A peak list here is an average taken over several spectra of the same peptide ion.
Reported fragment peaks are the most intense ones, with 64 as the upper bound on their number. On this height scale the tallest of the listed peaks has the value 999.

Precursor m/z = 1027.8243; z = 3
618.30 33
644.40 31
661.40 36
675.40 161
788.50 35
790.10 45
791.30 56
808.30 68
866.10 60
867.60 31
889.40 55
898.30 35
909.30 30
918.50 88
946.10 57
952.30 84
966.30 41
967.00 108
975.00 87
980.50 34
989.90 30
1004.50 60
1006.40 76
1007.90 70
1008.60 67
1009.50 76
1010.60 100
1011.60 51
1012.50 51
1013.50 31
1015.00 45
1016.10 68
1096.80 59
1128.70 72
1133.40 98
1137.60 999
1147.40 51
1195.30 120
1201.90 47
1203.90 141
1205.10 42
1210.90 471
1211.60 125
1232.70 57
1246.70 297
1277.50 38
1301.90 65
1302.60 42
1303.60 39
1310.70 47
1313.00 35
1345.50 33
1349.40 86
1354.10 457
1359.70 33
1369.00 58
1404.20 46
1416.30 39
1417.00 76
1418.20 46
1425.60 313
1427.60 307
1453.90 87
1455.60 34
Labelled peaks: {"618.30": "y5", "675.40": "y6", "788.50": "y7", "889.40": "y8", "1004.50": "y9", "1133.40": "y10", "866.10": "y15++", "967.00": "y17++", "1137.60": "y20++", "1210.90": "y21++", "1310.70": "y23++", "1354.10": "y24++", "1427.60": "y25++", "952.30": "y25+++", "661.40": "b6", "808.30": "b7", "918.50": "b16++", "975.00": "b17++", "1203.90": "b21++", "1232.70": "b22++", "1425.60": "b25++", "1453.90": "b26++", "791.30": "b7-NH3", "1195.30": "b21-H2O++", "1246.70": "y11 or y22++"}
Candidate sequences:
- NLFSQAFPEDSDNRDVIEDTLGC[Carbamidomethyl]LLGR - high, 99%
Calculated mass: 3080.4509 Da
Matched intensity: 68%
Backbone bonds with an ion: 16 of 26

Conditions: Sampled organism(s): Rattus norvegicus. Fragmentation mode: CID. Fragment tolerance: 0.5 m/z.